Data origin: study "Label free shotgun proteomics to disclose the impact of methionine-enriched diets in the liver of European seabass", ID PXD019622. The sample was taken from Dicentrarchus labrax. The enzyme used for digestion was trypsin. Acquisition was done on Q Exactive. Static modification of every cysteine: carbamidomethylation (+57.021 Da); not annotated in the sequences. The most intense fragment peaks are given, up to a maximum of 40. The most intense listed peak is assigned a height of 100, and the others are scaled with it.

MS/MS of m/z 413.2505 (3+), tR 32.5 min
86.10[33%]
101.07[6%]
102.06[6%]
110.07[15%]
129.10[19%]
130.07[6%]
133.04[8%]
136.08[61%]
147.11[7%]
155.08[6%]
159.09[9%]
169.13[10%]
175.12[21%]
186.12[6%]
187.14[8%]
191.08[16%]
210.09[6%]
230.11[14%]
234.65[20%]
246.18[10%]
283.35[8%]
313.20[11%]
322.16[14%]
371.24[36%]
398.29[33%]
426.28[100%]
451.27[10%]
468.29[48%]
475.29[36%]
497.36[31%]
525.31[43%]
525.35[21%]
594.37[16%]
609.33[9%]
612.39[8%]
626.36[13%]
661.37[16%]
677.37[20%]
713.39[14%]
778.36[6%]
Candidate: RVGLVSTGPPVR
Reliability: almost certain
PTMs: none
Monoisotopic mass: 1236.7303 Da
Bond coverage: 8 of 11
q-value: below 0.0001
Source protein: Aminomethyltransferase (amt, A0A8P4G6J8)
Residues: 397-408
Organism: Dicentrarchus labrax
Measured neutral mass: 1236.730 Da
Order not fixed by the main ion series: R1-G3, P10-V11
Annotated peaks: 426.28 = b4, 468.29 = y4, 525.31 = y5, 371.24 = y3, 86.10 = immonium L/I, 398.29 = a4, 497.36 = a5, 175.12 = y1, 525.35 = b5, 234.65 = y4^2, 594.37 = b6-18, 713.39 = y7, 626.36 = y6, 313.20 = b3, 451.27 = y4-17, 609.33 = y6-17, 612.39 = b6, 155.08 = internal-GP, 186.12 = y3^2